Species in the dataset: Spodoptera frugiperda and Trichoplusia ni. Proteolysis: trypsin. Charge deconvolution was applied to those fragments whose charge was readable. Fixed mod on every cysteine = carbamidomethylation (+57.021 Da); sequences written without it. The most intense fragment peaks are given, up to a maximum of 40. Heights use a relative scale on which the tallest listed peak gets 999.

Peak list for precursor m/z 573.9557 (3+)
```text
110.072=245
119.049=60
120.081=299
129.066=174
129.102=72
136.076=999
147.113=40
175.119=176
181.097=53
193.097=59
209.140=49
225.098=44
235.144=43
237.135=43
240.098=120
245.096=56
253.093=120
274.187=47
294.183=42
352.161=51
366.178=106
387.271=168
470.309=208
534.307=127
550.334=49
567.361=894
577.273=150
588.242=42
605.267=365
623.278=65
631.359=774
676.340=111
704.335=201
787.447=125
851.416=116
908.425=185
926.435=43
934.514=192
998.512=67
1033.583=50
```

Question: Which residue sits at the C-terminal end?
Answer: R = arginine.

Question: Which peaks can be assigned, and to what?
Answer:
175.119 → y1
274.187 → y2
387.271 → y3
534.307 → y4
631.359 → y5
998.512 → y8
623.278 → b5
926.435 → b8
470.309 → y4-CH4SO
567.361 → y5-CH4SO
787.447 → y7-CH4SO
934.514 → y8-CH4SO
1033.583 → y9-CH4SO
240.098 → b2-H2O
605.267 → b5-H2O
704.335 → b6-H2O
908.425 → b8-H2O
209.140 → internal HV-CO
225.098 → internal DH-CO
237.135 → internal HV
245.096 → internal PM[Oxidation]
253.093 → internal DH
352.161 → internal DHV
366.178 → internal IDH
110.072 → imm H
120.081 → imm F
136.076 → imm Y

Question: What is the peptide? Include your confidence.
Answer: EQIDHVFGYPM[Oxidation]LVR [99%]